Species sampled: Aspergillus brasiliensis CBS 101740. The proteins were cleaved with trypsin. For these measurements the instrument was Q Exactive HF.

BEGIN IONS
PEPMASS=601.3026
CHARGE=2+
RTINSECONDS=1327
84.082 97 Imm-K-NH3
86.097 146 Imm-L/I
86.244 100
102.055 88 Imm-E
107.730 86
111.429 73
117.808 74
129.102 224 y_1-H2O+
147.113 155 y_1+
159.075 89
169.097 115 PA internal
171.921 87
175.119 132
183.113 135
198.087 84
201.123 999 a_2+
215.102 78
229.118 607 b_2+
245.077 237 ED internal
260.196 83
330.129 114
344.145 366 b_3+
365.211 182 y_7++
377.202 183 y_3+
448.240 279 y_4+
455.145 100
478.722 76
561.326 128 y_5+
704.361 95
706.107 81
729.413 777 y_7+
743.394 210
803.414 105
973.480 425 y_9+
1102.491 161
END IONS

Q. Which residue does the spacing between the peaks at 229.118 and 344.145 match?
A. Delta = 115.027; match: aspartate (D) (residue mass 115.027).

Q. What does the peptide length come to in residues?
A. 11 residues in total.

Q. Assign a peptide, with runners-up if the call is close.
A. VEDEPAIATEK
Confidence: high, 99%
Close rivals: none

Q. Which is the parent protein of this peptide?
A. Uncharacterized protein (ASPBRDRAFT_121367, A0A1L9UNT1), residues 228 to 238.

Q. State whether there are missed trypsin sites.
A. Zero.

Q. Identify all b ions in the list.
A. b2 and b3.

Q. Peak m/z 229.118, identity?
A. Peak m/z 229.118 -> b_2+: the first 2 residues (VE), charge 1+.